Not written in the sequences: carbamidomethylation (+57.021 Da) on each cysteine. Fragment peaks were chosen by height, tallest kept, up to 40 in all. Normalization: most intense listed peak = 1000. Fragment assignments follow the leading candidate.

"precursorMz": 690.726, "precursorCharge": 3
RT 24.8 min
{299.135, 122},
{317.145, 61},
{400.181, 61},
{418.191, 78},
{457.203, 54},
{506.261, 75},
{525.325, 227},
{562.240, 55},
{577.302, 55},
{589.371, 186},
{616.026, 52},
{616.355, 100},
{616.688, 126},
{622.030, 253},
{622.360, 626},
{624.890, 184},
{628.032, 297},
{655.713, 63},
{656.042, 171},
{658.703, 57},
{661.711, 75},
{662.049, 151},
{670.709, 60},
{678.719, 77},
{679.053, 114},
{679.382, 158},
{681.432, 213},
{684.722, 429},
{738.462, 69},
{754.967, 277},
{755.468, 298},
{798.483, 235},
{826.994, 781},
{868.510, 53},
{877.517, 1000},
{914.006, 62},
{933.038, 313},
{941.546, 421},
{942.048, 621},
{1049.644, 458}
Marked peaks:
299.135 → b3-H2O
317.145 → b3
400.181 → b4-H2O
418.191 → b4
457.203 → b5-H2O
525.325 → y9++
562.240 → b6
589.371 → y10++
624.890 → y11++
628.032 → y17+++
661.711 → y18+++
662.049 → y18+++ 13C
681.432 → y12++
684.722 → prec-H2O+++
738.462 → y6
754.967 → y13++
755.468 → y13++ 13C
798.483 → y14++
826.994 → y15++
868.510 → y16-H2O++
877.517 → y16++
914.006 → b17++
933.038 → y17-NH3++
941.546 → y17++
942.048 → y17++ 13C
1049.644 → y9
Candidate: STQTGSFIAKPTILRPQPK - 0.99
Modified residues: none
Elemental formula: C93H156N26O27
Calculated monoisotopic mass: 2069.1633 Da
Share of listed intensity explained: 77%
Bond coverage: 12 of 18

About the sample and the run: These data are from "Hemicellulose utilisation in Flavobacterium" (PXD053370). The sample material stems from Flavobacterium sp. F52. Sample details: strain: DSM2064 (UW101); material: whole cells; medium: minimal A medium with glucose. Protein digestion was performed with trypsin. Spectra were acquired on Orbitrap Fusion.